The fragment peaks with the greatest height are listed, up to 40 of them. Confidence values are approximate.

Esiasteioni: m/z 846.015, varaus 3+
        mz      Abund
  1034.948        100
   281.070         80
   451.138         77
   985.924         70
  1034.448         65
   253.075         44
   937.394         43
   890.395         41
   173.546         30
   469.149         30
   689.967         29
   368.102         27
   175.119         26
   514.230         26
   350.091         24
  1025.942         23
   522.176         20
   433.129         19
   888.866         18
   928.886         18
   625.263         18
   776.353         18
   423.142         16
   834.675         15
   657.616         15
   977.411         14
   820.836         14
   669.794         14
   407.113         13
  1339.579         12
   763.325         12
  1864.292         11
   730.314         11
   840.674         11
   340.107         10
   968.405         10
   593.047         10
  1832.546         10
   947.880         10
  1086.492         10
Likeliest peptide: C(+39.99)HSTPPPHDADSSHHNGTAEQDR (prob. 75%)
Observed mass: 2535.023 Da
Fragment matches: 175.12 -> y1 | 253.08 -> a2 | 281.07 -> b2 | 340.11 -> a3 | 350.09 -> b3-18 | 368.10 -> b3 | 451.14 -> b4-18 | 469.15 -> b4 | 514.23 -> y9^2 | 669.79 -> y12^2 | 776.35 -> y7 | 888.87 -> y16^2 | 890.40 -> y8 | 928.89 -> y17-17^2 | 937.39 -> y17^2 | 977.41 -> y18-17^2 | 985.92 -> y18^2 | 1025.94 -> y19-17^2 | 1034.45 -> y19^2 | 1034.95 -> y19^2 isotope

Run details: Enzymatic digestion was performed using trypsin. Instrument for these spectra: Orbitrap Fusion.